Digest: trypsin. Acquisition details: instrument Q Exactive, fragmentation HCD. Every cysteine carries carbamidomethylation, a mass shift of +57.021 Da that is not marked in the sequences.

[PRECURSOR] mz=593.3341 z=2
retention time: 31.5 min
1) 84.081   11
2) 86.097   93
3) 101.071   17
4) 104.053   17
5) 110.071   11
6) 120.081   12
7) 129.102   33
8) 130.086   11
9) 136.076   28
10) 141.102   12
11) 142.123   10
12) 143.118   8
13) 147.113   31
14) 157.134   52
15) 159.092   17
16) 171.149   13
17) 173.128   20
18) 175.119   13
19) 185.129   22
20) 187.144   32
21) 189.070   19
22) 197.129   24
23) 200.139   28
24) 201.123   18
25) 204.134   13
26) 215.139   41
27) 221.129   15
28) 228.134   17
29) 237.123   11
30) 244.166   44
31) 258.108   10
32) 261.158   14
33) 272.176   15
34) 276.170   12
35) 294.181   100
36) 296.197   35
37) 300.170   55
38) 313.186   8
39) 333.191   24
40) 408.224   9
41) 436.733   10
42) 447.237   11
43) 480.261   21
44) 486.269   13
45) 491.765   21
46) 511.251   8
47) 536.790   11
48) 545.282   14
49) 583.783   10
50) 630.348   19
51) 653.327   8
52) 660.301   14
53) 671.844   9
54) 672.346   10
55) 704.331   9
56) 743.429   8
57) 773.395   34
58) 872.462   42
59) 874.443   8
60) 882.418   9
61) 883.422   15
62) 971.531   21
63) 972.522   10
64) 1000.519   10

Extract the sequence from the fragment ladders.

The precursor ion at m/z 593.3341 carries charge 2+, so its neutral mass is 1184.654 Da.

y ladder, starting at 19.018 for water plus a proton, read from the C-terminus:
y1 147.113: +128.095 = K
y2 261.158: +114.045 = N
y3 408.224: +147.066 = F
y4 545.282: +137.058 = H
y6 773.395: +228.113 = tentatively D + L/I, or E + V, or M + P, order unknown
y7 872.462: +99.067 = V
y8 971.531: +99.069 = V
Interval from the last y ion to the full peptide (MH+): 214.13 = tentatively L/I + T, order unknown

These singly charged ions give only part of the sequence: <gap 214.13>VV<gap 228.113>HFNK.

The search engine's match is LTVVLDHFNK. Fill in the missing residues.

LT weighs 214.132, for the gap of 214.13.
LD weighs 228.111, for the gap of 228.113.
Total: 1184.655 Da calculated, 1184.654 Da from the precursor.

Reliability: very strong
Fragment matches: 147.113 y1, 261.158 y2, 408.224 y3, 545.282 y4, 773.395 y6, 872.462 y7, 436.733 y7²⁺, 971.531 y8, 486.269 y8²⁺, 536.790 y9²⁺, 215.139 b2, 129.102 y1-H2O, 130.086 y1-NH3, 197.129 b2-H2O, 296.197 b3-H2O, 187.144 a2, 84.081 K-NH3 immonium, 86.097 L/I immonium, 110.071 H immonium, 120.081 F immonium